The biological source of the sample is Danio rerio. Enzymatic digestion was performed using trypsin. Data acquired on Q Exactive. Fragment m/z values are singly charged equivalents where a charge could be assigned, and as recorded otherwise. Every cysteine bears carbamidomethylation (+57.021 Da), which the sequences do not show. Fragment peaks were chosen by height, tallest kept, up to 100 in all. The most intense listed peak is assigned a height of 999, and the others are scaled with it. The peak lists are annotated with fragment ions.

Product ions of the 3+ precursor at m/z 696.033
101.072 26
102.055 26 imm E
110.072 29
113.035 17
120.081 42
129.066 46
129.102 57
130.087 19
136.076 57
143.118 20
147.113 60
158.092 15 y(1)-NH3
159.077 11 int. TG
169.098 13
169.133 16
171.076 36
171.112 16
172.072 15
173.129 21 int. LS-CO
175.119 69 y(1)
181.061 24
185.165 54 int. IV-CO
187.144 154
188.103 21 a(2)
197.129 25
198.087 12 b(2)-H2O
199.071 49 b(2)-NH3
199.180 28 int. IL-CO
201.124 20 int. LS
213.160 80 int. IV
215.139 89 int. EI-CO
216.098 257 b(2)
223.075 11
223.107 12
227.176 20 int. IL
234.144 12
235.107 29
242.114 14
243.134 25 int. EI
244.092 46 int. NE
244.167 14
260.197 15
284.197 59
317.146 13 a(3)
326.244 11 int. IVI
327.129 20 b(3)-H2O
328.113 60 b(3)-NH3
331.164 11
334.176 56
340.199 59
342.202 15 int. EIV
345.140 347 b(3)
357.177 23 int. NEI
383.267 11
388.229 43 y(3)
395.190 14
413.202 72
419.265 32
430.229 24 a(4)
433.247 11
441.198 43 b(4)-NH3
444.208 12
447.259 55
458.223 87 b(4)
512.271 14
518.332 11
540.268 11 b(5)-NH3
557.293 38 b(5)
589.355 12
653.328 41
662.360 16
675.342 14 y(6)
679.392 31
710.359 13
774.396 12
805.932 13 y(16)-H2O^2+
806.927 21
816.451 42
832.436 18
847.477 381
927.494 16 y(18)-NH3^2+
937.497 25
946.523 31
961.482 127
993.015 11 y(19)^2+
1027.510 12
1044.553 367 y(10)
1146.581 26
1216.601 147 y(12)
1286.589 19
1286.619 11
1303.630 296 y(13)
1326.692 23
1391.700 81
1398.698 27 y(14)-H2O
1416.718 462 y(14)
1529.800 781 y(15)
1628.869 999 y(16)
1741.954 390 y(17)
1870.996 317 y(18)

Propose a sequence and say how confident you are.
TNEIVILSGDGGRVTGEVNR (firm, 99%)

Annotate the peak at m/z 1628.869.
The peak at m/z 1628.869 is y(16): the last 16 residues (VILSGDGGRVTGEVNR), charge 1+.

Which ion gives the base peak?
m/z 1628.869 = y(16); the last 16 residues (VILSGDGGRVTGEVNR), charge 1+.

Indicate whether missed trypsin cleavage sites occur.
The missed-cleavage count is 1, with no cut after R13.